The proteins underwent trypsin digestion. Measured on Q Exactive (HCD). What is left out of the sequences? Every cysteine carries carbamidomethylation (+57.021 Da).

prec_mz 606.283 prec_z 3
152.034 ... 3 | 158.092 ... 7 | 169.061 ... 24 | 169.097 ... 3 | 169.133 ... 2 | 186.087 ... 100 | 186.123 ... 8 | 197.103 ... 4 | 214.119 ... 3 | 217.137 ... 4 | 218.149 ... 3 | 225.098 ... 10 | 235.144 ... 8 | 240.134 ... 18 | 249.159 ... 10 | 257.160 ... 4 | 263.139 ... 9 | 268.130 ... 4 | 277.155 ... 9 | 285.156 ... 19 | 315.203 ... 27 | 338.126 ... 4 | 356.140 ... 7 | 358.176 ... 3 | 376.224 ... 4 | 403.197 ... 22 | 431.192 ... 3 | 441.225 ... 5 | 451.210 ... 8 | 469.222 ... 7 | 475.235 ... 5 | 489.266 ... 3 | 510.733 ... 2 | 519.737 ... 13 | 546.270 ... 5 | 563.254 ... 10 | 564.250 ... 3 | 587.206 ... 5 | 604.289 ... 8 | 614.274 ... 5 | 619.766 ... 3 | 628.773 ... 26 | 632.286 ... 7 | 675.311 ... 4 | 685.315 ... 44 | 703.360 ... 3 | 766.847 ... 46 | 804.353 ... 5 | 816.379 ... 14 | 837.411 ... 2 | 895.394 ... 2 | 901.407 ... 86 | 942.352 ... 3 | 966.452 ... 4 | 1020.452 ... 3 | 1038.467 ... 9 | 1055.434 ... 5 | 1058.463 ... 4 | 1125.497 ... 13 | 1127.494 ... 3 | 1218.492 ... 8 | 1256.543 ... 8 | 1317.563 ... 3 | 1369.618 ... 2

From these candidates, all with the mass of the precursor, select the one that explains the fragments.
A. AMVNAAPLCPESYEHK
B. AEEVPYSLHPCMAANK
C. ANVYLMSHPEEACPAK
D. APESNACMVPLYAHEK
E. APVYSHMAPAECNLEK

C
Matched b and y ions stand at 0 for A, 0 for B, 20 for C, 1 for D and 1 for E.

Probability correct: 0.99
Annotated peaks: [(158.092, "a2"), (169.061, "b2-NH3"), (169.097, "internal-PA"), (186.087, "b2"), (186.123, "internal-NV-CO"), (197.103, "internal-SH-CO"), (214.119, "internal-NV"), (218.149, "y2"), (225.098, "internal-SH"), (235.144, "internal-VY-CO"), (249.159, "internal-YL-CO"), (257.160, "a3"), (263.139, "internal-VY"), (268.130, "b3-NH3"), (277.155, "internal-YL"), (285.156, "b3"), (315.203, "y3"), (338.126, "internal-MSH-H2O"), (356.140, "internal-MSH"), (376.224, "internal-VYL"), (431.192, "b4-NH3"), (451.210, "y8 2+"), (469.222, "internal-LMSH"), (475.235, "y4"), (510.733, "y9-H2O 2+"), (519.737, "y9 2+"), (546.270, "y5"), (563.254, "y10 2+"), (619.766, "y11-H2O 2+"), (628.773, "y11 2+"), (675.311, "y6"), (685.315, "y12 2+"), (766.847, "y13 2+"), (804.353, "y7"), (816.379, "y14 2+"), (901.407, "y8"), (1020.452, "y9-H2O"), (1038.467, "y9"), (1125.497, "y10"), (1256.543, "y11"), (1369.618, "y12")]